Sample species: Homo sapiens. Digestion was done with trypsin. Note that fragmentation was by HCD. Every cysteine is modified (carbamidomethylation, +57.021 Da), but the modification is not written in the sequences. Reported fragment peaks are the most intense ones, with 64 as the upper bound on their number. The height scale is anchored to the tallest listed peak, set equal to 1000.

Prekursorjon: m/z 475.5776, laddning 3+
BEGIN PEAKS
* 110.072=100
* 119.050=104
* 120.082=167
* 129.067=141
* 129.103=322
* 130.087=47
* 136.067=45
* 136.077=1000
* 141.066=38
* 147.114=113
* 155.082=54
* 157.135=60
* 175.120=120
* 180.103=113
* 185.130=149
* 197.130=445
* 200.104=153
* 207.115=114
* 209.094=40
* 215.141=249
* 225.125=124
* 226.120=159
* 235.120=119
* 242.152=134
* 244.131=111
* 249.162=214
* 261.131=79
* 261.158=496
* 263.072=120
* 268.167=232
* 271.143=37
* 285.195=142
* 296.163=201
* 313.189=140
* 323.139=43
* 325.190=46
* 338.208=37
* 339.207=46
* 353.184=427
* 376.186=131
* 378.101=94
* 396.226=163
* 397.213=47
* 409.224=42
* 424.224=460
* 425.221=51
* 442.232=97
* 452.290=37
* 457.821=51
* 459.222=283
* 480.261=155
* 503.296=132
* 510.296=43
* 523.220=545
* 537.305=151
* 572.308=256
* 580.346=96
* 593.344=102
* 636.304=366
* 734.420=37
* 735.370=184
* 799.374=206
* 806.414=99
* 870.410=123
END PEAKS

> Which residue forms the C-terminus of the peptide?
K, that is, lysine.

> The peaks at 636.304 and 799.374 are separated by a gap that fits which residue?
The gap equals 163.070 and corresponds to tyrosine (Y), which has a residue mass of 163.063.

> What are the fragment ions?
y_1 +K = 147.11; y_2 +N = 261.16; y_3 +D = 376.19; y_4 +M[Oxidation] = 523.22; y_5 +I = 636.30; y_6 +Y = 799.37; y_7 +A = 870.41; b_5 = 442.23; y_1-H2O = 129.10; y_1-NH3 = 130.09; y_2-NH3 = 244.13; y_4-CH4SO = 459.22; y_5-CH4SO = 572.31; y_6-CH4SO = 735.37; y_7-CH4SO = 806.41; b_2-H2O = 225.13; b_3-H2O = 296.16; b_4-H2O = 353.18; b_5-H2O = 424.22; b_6-H2O = 537.31; a_2 = 215.14; internal-AG = 129.07; internal-LA-CO = 157.14; internal-LA = 185.13; internal-AGA = 200.10; internal-LAG = 242.15; internal-IM[Oxidation] = 261.13; internal-M[Oxidation]D = 263.07; internal-LAGA = 313.19; Imm-Y = 136.08

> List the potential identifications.
ELAGALAYIM[Oxidation]DNK
Confidence in the match: 0.99
Other possibilities: none

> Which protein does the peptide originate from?
Helicase-like transcription factor (HLTF, Q14527), residues 114 to 126.

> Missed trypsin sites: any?
Missed sites: 0.